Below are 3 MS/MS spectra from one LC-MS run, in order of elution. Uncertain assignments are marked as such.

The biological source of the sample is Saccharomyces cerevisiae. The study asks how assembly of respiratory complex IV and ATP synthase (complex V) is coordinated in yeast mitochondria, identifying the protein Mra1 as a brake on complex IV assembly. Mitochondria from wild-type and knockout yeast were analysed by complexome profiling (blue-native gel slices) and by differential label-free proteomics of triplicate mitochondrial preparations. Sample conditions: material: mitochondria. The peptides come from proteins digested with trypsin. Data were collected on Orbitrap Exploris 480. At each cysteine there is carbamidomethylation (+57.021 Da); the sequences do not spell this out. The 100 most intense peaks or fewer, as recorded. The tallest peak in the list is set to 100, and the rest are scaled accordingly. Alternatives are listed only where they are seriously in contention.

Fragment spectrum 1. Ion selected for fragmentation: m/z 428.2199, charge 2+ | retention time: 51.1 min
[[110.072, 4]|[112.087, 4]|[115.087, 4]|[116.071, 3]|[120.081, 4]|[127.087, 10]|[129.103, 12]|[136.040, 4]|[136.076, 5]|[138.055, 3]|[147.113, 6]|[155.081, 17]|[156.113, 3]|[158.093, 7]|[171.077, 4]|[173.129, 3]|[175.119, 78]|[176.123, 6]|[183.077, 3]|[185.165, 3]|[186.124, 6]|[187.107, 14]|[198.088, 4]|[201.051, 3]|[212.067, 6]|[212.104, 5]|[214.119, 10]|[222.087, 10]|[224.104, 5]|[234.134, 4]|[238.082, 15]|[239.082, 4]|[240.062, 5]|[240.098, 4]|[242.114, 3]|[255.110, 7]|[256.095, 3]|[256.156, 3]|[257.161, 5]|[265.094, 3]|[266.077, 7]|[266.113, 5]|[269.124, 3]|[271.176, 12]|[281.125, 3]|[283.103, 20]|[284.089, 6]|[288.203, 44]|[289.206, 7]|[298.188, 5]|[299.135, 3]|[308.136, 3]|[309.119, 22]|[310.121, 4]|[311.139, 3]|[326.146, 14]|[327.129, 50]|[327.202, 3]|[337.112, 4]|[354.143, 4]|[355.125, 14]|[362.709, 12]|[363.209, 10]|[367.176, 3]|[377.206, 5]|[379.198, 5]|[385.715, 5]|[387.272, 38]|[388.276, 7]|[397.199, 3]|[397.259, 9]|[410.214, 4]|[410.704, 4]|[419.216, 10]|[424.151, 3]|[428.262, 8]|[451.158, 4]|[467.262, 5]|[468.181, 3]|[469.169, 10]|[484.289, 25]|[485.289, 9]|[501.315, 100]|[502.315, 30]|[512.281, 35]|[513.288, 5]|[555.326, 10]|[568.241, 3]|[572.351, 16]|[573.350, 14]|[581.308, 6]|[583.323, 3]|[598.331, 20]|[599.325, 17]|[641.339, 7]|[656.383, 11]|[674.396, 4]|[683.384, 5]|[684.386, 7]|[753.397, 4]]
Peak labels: 175.12 is y(1) +R, 387.27 is y(3) +IV, 501.32 is y(4) +N, 355.13 is b(3) +(+27.99)-NDP, 469.17 is b(4) +N, 158.09 is y(1)-NH3, 257.16 is y(2)-NH3, 484.29 is y(4)-NH3, 240.06 is b(2)-H2O, 337.11 is b(3)-H2O, 451.16 is b(4)-H2O, 327.13 is a(3), 419.22 is p-H2O^2, 327.20 is int NIV, 112.09 is imm. R-NH3, 176.12 is y(1) M+1, 388.28 is y(3) M+1, 485.29 is y(4)-NH3 M+1, 502.32 is y(4) M+1
Possible sequences:
1) (+27.99)-NDPNIVR, low
2) (+27.99)-NPDNIVR, very low
The peaks leave doubt about the order of one residue pair.
Neutral mass: 854.425 Da

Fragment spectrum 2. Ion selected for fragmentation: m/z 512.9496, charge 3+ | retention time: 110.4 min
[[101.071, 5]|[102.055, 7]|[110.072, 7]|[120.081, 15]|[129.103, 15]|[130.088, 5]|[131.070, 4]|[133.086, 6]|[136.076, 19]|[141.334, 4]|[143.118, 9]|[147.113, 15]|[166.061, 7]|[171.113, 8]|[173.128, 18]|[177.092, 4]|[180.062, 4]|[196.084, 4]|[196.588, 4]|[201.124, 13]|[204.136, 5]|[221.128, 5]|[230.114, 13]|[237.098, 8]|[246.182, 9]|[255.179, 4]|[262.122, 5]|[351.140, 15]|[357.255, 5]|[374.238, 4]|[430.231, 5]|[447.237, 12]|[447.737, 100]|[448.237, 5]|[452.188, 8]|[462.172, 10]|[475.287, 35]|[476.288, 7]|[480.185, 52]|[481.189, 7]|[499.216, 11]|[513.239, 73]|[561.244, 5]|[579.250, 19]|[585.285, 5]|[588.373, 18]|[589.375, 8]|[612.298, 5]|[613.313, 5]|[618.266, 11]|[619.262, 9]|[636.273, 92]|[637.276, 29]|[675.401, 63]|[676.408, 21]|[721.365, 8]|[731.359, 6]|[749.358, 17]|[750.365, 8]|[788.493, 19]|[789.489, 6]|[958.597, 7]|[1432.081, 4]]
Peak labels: 147.11 is y(1) +K, 246.18 is y(2) +V, 374.24 is y(3) +Q, 475.29 is y(4) +T, 588.37 is y(5) +I, 675.40 is y(6) +S, 788.49 is y(7) +L, 958.60 is y(9) +GL, 166.06 is b(1) +(+27.99)-H, 237.10 is b(2) +A, 351.14 is b(3) +N, 480.19 is b(4) +E, 579.25 is b(5) +V, 636.27 is b(6) +G, 749.36 is b(7) +L, 129.10 is y(1)-H2O, 130.09 is y(1)-NH3, 462.17 is b(4)-H2O, 561.24 is b(5)-H2O, 618.27 is b(6)-H2O, 452.19 is a(4), 721.37 is a(7), 143.12 is int GL-CO, 171.11 is int GL, 173.13 is int LS-CO, 201.12 is int LS, 230.11 is int TQ, 430.23 is int SITQ, 101.07 is imm. Q, 102.06 is imm. E, 110.07 is imm. H, 476.29 is y(4) M+1, 481.19 is b(4) M+1, 589.38 is y(5) M+1, 637.28 is b(6) M+1, 676.41 is y(6) M+1, 750.37 is b(7) M+1, 789.49 is y(7) M+1
Possible sequences:
1) (+27.99)-HANEVGLLSITQVK, fairly high
Chemical formula: C67H113N19O22
Organism: Saccharomyces cerevisiae
Neutral mass: 1535.827 Da

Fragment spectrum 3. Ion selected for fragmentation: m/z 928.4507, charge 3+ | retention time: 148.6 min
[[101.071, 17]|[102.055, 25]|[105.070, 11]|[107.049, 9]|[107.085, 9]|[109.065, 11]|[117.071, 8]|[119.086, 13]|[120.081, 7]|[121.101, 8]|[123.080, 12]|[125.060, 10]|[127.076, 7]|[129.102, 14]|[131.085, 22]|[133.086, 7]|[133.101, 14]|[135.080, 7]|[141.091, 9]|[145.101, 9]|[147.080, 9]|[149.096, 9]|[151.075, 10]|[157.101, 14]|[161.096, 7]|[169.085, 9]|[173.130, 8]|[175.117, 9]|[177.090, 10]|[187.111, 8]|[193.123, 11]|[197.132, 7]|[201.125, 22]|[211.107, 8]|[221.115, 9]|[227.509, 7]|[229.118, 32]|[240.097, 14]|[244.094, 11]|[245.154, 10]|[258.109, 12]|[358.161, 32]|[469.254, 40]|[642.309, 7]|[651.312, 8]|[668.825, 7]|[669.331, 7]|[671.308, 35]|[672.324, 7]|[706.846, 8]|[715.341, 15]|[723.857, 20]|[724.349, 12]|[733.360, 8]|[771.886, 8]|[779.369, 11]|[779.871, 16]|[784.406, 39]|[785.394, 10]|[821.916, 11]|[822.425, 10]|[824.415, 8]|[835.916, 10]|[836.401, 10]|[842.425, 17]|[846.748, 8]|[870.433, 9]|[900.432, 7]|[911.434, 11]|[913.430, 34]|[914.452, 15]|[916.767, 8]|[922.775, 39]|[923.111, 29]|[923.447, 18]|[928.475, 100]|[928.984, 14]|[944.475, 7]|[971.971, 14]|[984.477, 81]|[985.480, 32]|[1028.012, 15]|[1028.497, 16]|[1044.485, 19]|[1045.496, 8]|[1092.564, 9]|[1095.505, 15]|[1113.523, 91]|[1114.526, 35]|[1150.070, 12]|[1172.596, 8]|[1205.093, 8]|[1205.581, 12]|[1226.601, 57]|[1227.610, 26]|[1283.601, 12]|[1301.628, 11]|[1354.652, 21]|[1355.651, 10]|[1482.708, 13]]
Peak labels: 175.12 is y(1) +R, 469.25 is y(3) +FF, 671.31 is y(5) +SD, 784.41 is y(6) +L, 913.43 is y(7) +E, 984.48 is y(8) +A, 1113.52 is y(9) +E, 1226.60 is y(10) +L, 1354.65 is y(11) +Q, 1482.71 is y(12) +Q, 870.43 is y(14)^2 +KE, 1028.01 is y(17)^2 +LSD, 229.12 is b(2) +(+27.99)-SL, 358.16 is b(3) +E, 842.43 is b(7), 1044.49 is b(9) +SD, 1172.60 is b(10) +K, 1301.63 is b(11) +E, 651.31 is b(11)^2, 715.34 is b(12)^2 +Q, 779.37 is b(13)^2 +Q, 835.92 is b(14)^2 +L, 900.43 is b(15)^2 +E, 1095.51 is y(9)-H2O, 668.83 is y(11)-H2O^2, 669.33 is y(11)-NH3^2, 733.36 is y(12)-NH3^2, 1205.09 is y(20)-NH3^2, 211.11 is b(2)-H2O, 824.42 is b(7)-H2O, 911.43 is b(8)-H2O, 1283.60 is b(11)-H2O, 642.31 is b(11)-H2O^2, 201.13 is a(2), 922.78 is p-NH3^3, 240.10 is int EQ-H2O, 244.09 is int QD, 258.11 is int EQ, 101.07 is imm. Q, 102.06 is imm. E, 120.08 is imm. F, 779.87 is b(13)^2 M+1, 923.11 is p-NH3^3 M+1, 923.45 is p-NH3^3 M+2, 985.48 is y(8) M+1, 1045.50 is b(9) M+1, 1114.53 is y(9) M+1, 1227.61 is y(10) M+1, 1355.65 is y(11) M+1
Possible sequences:
1) (+27.99)-SLEQDKLSDKEQQLEAELSDFFR, medium
2) S(+27.99)LEQDKLSDKEQQLEAELSDFFR, very low
Too few site-determining ions to place the modification firmly.
Organism: Saccharomyces cerevisiae
Neutral mass: 2782.330 Da